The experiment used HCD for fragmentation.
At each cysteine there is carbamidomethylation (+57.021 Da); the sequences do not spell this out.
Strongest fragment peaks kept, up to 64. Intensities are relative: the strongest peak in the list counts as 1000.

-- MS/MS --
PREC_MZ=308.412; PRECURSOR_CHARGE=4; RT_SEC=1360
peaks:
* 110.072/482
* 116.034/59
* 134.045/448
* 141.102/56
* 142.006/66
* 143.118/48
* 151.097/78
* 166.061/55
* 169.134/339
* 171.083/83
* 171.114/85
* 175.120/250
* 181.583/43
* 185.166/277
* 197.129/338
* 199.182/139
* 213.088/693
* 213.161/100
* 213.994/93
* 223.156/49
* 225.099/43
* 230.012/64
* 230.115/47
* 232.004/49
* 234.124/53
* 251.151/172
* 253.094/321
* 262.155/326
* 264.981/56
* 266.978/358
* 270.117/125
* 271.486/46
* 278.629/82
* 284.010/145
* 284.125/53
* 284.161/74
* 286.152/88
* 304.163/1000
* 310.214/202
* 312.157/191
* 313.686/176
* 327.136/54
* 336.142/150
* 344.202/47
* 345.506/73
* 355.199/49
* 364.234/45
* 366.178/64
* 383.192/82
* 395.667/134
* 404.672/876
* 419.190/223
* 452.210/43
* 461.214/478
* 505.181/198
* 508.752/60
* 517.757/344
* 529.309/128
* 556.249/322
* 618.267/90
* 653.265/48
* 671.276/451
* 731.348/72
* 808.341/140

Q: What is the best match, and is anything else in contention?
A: PVLLHDHDER
Match confidence: 0.99

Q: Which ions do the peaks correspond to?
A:
175.120 → y_1
304.163 → y_2
419.190 → y_3
556.249 → y_4
278.629 → y_4 2+
671.276 → y_5
336.142 → y_5 2+
808.341 → y_6
404.672 → y_6 2+
270.117 → y_6 3+
461.214 → y_7 2+
517.757 → y_8 2+
345.506 → y_8 3+
197.129 → b_2
310.214 → b_3
271.486 → b_7 3+
286.152 → y_2-H2O
653.265 → y_5-H2O
327.136 → y_5-H2O 2+
395.667 → y_6-H2O 2+
452.210 → y_7-H2O 2+
508.752 → y_8-H2O 2+
169.134 → a_2
185.166 → internal VL-CO
213.161 → internal VL
223.156 → internal LH-CO
225.099 → internal HD-CO
251.151 → internal LH
253.094 → internal HD
364.234 → internal LLH
366.178 → internal LHD
505.181 → internal HDHD
110.072 → imm(H)

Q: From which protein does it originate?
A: Aminoacylase-1 (ACY1, Q03154), residues 369 to 378.

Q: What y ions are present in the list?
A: y1, y2, y3, y4, y5, y6, y7 and y8.

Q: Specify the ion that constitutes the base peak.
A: Peak at m/z 304.163, assigned y_2: the last 2 residues (ER), charge 1+.